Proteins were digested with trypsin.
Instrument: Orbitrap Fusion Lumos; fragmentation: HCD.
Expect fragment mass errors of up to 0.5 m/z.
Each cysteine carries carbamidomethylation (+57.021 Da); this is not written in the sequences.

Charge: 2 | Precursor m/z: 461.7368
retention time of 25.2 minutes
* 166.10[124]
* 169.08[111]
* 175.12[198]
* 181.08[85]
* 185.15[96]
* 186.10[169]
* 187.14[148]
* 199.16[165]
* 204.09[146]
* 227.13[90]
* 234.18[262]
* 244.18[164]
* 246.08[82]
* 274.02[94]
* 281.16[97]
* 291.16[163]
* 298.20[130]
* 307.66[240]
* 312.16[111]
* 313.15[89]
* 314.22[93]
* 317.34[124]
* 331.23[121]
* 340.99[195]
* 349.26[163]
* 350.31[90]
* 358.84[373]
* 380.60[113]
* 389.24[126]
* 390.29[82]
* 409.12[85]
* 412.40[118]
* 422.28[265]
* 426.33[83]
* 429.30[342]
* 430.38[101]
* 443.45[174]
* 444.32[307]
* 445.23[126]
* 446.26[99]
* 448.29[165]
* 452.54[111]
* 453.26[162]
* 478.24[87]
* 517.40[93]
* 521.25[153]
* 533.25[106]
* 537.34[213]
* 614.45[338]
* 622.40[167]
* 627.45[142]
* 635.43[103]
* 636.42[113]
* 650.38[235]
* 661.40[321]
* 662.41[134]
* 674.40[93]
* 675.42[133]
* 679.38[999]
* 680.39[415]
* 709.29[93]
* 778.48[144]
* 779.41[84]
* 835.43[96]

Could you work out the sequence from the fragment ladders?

Precursor m/z = 461.7368, charge = 2+, neutral mass = 921.459 Da.

y series (read from the C-terminus; start 19.018, water plus a proton):
y2 234.18: +215.16 = a mass that would fit K/Q + S, or N + T
y3 291.16: +56.98 = G
y4 422.28: +131.12 = M
y5 521.25: +98.97 = V
y6 622.40: +101.15 = T
y7 679.38: +56.98 = G
y8 778.48: +99.10 = V
y9 835.43: +56.95 = G
The last y ion falls 87.04 short of MH+, which corresponds to S

What the steps support is SGVGTVMG[gap 215.16]; they leave the rest open.

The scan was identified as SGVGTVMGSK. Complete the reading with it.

SK accounts for the 215.16 gap (calc. 215.127).
Whole peptide: calculated 921.459 Da, measured 921.459.

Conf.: very strong, 99%
Fragment matches:
* 234.18 = y2+
* 291.16 = y3+
* 422.28 = y4+
* 521.25 = y5+
* 622.40 = y6+
* 679.38 = y7+
* 778.48 = y8+
* 835.43 = y9+
* 244.18 = b3+
* 661.40 = a8+ or y7-H2O+
* 680.39 = y7+ iso1
* 779.41 = y8+ iso1